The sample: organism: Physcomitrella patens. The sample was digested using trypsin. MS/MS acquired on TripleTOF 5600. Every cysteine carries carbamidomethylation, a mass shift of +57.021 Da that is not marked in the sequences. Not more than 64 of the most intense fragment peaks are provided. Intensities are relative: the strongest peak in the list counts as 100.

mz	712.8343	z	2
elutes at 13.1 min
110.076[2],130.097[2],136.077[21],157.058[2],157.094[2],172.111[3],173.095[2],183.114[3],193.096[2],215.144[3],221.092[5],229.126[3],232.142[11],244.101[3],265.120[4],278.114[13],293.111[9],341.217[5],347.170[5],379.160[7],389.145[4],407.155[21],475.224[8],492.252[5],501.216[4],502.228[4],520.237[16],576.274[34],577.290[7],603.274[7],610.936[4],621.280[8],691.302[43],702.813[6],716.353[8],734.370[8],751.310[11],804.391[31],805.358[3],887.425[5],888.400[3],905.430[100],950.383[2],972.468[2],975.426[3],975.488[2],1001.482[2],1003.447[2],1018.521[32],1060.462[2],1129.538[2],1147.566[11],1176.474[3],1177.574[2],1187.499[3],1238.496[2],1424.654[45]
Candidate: GGYEITIDTQDGR (high, 99%)
Modifications: none; Theoretical neutral mass: 1423.6579 Da; Bond coverage: 9 of 12; Neutral mass: 1423.654 Da; Stretches of unproven order: G1-Y3, G12-R13
Labelled peaks: 136.077 Imm-Y, 193.096 internal GY-CO, 221.092 internal GY, 232.142 y2, 265.120 internal YE-CO, 278.114 b3, 293.111 internal YE, 347.170 y3, 379.160 a4, 389.145 b4-H2O, 407.155 b4, 475.224 y4, 502.228 b5-H2O, 520.237 b5, 576.274 y5, 603.274 b6-H2O, 621.280 b6, 691.302 y6, 716.353 b7-H2O, 734.370 b7, 804.391 y7, 887.425 y8-H2O, 888.400 y8-NH3, 905.430 y8, 1001.482 y9-NH3, 1018.521 y9, 1129.538 y10-H2O, 1147.566 y10